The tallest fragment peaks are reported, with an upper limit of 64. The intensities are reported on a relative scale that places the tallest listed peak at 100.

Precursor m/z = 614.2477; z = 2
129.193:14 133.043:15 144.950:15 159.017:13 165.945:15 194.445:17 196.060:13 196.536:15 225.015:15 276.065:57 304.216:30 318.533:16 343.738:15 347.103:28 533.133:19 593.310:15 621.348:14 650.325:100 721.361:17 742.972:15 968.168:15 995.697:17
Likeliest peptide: C(cam)DAC(cam)APGYTGR, 0.90
Modified residues: carbamidomethylation on C1 and carbamidomethylation on C4
Formula: C48H74N16O18S2
Calculated monoisotopic mass: 1226.4808 Da
Share of listed intensity explained: 44%
Protein match: Basement membrane-specific heparan sulfate proteoglycan core protein (HSPG2, P98160)
Peptide ends: one end was not made by the enzyme
Residues the ladder does not order: C1-D2, P6-R11
Fragment matches: y(6) at 650.325, b(2) at 276.065, b(3) at 347.103, y(7) at 721.361, a(1) at 133.043

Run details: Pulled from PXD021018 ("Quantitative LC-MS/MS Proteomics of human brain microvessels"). The sample material stems from Homo sapiens. The sample: material: brain microvessels; extract: tryptic peptides (FASP). Proteins were proteolysed with trypsin. For these measurements the instrument was Q Exactive HF and fragmentation was done by HCD.